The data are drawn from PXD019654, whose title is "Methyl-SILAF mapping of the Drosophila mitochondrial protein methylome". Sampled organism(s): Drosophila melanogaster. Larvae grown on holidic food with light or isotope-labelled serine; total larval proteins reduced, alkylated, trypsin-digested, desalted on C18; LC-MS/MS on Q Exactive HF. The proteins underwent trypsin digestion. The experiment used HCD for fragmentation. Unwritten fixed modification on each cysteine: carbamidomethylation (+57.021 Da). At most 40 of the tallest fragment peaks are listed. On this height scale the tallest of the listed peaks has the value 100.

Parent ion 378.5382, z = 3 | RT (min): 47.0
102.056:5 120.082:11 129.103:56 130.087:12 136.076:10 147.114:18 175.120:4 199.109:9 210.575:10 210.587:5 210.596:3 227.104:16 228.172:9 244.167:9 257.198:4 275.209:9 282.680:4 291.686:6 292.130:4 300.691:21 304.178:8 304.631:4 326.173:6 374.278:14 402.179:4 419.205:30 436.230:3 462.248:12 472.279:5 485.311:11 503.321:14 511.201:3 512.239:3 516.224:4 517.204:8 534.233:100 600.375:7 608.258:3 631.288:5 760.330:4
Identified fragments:
m/z 147.11: y1
m/z 275.21: y2
m/z 374.28: y3
m/z 503.32: y4
m/z 600.38: y5
m/z 300.69: y5++
m/z 304.18: b2
m/z 419.21: b3
m/z 534.23: b4
m/z 631.29: b5
m/z 760.33: b6
m/z 129.10: y1-H2O
m/z 130.09: y1-NH3
m/z 257.20: y2-H2O
m/z 485.31: y4-H2O
m/z 291.69: y5-H2O++
m/z 402.18: b3-NH3
m/z 516.22: b4-H2O
m/z 517.20: b4-NH3
m/z 199.11: internal PE-CO
m/z 227.10: internal PE
m/z 228.17: internal VK
m/z 326.17: internal PEV
m/z 102.06: imm E
m/z 120.08: imm F
Proposed sequence: RFDDPEVKK (confidence 0.99)
Molecular formula: C50H80N14O16 | Theoretical neutral mass: 1132.5877 Da | Precursor mass error: +4.5 ppm | Share of listed intensity explained: 82% | Bond coverage: 7 of 8 | Protein's organism: Drosophila melanogaster | Observed mass: 1132.593 Da | Order not fixed by the main ion series: R1-F2